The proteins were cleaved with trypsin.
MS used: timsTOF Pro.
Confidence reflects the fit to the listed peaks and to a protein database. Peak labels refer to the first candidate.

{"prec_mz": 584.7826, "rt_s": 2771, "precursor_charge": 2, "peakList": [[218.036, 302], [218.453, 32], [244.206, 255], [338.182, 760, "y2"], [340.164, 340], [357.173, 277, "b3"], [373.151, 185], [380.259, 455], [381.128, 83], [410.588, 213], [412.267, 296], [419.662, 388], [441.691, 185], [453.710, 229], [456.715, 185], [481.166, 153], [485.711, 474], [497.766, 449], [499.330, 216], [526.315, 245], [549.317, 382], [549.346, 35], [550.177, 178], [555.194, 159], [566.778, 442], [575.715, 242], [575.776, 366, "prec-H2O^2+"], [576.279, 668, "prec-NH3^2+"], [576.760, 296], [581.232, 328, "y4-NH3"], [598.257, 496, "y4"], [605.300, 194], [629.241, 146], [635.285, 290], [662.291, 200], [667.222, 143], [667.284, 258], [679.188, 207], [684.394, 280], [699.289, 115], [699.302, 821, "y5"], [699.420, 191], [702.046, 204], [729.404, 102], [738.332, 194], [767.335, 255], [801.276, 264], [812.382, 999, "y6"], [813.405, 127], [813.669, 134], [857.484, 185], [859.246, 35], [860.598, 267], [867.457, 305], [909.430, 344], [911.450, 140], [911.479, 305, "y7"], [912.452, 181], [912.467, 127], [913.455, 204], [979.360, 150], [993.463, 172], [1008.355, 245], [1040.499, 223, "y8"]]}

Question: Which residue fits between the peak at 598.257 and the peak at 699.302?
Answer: The gap comes to 101.045. The residue that fits is threonine (T), residue mass 101.048.

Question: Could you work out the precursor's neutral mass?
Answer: Using (m/z − 1.00728) × 2, the mass is 1167.551 Da.

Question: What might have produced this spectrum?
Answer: QEVLTMEYR, probability 0.99

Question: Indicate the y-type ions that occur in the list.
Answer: y2, y4, y5, y6, y7 and y8.

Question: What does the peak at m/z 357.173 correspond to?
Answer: The peak at m/z 357.173 is assigned to b3, which represents the first 3 residues (QEV), charge 1+.